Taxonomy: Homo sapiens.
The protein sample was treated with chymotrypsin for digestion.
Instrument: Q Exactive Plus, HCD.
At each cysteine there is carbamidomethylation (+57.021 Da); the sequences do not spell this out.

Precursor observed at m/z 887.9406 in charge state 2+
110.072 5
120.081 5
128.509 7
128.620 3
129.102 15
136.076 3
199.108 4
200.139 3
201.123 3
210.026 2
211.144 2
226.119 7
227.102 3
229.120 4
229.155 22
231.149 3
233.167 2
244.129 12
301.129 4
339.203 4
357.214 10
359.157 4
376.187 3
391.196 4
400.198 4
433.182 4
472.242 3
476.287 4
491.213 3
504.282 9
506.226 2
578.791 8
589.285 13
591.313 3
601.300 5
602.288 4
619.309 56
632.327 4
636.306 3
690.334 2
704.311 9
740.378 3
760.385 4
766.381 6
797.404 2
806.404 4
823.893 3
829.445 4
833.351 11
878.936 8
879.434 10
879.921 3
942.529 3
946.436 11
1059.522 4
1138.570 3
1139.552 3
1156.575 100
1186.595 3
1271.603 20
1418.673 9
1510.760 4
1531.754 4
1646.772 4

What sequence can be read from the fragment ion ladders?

The precursor ion (m/z 887.9406, charge 2+) has a neutral mass of 1773.867 Da.

y ions read from the C-terminal end; the starting point is water plus a proton (19.018):
y ion 433.182: +414.164 = a gap (residues unknown)
y ion 589.285: +156.103 = R
y ion 704.311: +115.026 = D
y ion 833.351: +129.040 = E
y ion 946.436: +113.085 = L/I
y ion 1059.522: +113.086 = L/I
y ion 1156.575: +97.053 = P
y ion 1271.603: +115.028 = D
y ion 1418.673: +147.070 = F
y ion 1531.754: +113.081 = L/I
y ion 1646.772: +115.018 = D
Whole peptide (MH+) minus the last y ion: 128.10 = K

b series, reading in from the N-terminus, initial value a proton (1.007):
b2 244.129: +243.122 = maybe D + K, or R + S; order not shown
b3 357.214: +113.085 = L/I
b4 504.282: +147.068 = F
b5 619.309: +115.027 = D
b7 829.445: +210.136 = maybe L/I + P; order not shown
b8 942.529: +113.084 = L/I
b10 1186.595: +244.066 = maybe D + E; order not shown

Sequence with mass gaps: KDLFDPLLEDR[414.164]. Leu and Ile weigh the same, so both are written L.

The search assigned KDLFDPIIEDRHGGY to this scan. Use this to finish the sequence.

- HGGY: calculated 414.165, observed 414.164
The peptide's calculated mass is 1773.869 Da.

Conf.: very high
Peak assignments:
y10	1156.575
b5	619.309
y11	1271.603
y5	589.285
b2	244.129
y8	946.436
y7	833.351
parent-NH3 2+	879.434
b3	357.214
y12	1418.673
b4	504.282
y6	704.311
y10 2+	578.791
parent-H2O 2+	878.936
b2-H2O	226.119
y13 2+	766.381
b5-H2O	601.300
immonium F	120.081
immonium H	110.072
a4	476.287
y13	1531.754
b7	829.445
y4	433.182
b3-H2O	339.203
DL internal	229.120
y9	1059.522
y14	1646.772
b13-NH3 2+	760.385
b5-NH3	602.288
y10-NH3	1139.552
b8	942.529
y10-H2O	1138.570
y14 2+	823.893
y11 2+	636.306
DLF internal	376.187
DL-CO internal	201.123
b10	1186.595
b12 2+	740.378
immonium Y	136.076
a5	591.313
b2-NH3	227.102
DLFD internal	491.213
PI internal	211.144
b14 2+	797.404